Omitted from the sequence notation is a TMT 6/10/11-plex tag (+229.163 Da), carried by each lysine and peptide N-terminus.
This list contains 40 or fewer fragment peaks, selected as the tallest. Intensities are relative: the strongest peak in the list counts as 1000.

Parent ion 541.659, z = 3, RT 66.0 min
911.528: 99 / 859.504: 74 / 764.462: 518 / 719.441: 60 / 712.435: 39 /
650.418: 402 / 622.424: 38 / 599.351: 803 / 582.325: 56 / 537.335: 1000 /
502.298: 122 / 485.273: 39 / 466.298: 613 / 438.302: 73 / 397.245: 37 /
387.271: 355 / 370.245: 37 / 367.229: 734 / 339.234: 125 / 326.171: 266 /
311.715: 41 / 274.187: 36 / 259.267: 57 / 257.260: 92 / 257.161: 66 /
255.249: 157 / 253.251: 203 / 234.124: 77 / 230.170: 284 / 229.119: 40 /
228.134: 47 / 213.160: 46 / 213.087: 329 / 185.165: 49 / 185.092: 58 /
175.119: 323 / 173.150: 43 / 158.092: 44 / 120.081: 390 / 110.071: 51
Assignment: HVALNFLPDLVR
Reliability: 0.99
Modifications: only the fixed ones | Intensity explained: 90% | Backbone bonds with an ion: 11 of 11 | Taxon: Pisum sativum | Precursor neutral mass: 1621.955 Da
Matched peaks: 110.071 -> immonium H | 120.081 -> immonium F | 158.092 -> y1-NH3+ | 175.119 -> y1+ | 185.092 -> internal PD-CO | 185.165 -> internal LV-CO | 213.087 -> internal PD | 213.160 -> internal LV | 228.134 -> internal LN | 229.119 -> internal DL | 230.170 -> whole tag | 257.161 -> y2-NH3+ | 274.187 -> y2+ | 326.171 -> internal LPD | 339.234 -> a1+ | 367.229 -> b1+ | 370.245 -> y3-NH3+ | 387.271 -> y3+ | 438.302 -> a2+ | 466.298 -> b2+ | 485.273 -> y4-NH3+ | 502.298 -> y4+ | 537.335 -> b3+ | 582.325 -> y5-NH3+ | 599.351 -> y5+ | 622.424 -> a4+ | 650.418 -> b4+ | 712.435 -> y6+ | 764.462 -> b5+ | 859.504 -> y7+ | 911.528 -> b6+

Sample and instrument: Biological source: Lathyrus oleraceus subsp. oleraceus. Experimental condition: material: seed protein isolate. The protease used was trypsin. Acquired on Q Exactive.